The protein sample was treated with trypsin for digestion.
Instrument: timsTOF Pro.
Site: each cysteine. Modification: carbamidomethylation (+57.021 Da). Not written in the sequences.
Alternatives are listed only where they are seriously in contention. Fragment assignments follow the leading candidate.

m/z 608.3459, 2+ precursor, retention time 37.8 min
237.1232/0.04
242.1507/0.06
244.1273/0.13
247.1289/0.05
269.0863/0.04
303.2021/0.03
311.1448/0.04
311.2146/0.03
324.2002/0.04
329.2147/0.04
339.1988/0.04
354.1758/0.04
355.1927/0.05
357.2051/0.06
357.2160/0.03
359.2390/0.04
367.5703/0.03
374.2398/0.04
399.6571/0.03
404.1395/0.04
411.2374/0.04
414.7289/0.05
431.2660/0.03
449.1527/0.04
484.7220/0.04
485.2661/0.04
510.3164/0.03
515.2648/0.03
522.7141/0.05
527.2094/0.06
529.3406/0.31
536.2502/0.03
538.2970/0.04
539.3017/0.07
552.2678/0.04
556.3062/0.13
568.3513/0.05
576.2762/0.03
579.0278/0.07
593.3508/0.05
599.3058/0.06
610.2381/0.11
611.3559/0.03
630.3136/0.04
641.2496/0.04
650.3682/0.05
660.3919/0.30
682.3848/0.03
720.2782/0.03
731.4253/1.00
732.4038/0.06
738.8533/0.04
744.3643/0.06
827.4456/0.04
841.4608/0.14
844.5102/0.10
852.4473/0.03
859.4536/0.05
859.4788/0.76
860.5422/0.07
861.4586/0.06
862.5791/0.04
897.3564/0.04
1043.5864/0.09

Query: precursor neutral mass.
That works out to 1214.677 Da: (m/z − 1.00728) × 2.

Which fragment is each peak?
359.2390 y3
529.3406 y5
660.3919 y6
731.4253 y7
859.4788 y8
1043.5864 y10
244.1273 b3
357.2160 b4
485.2661 b5
556.3062 b6
339.1988 b4-H2O
538.2970 b6-H2O
329.2147 a4
242.1507 int(IQ)

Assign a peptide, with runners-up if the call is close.
1. TAAIQAMAVAIR, 99%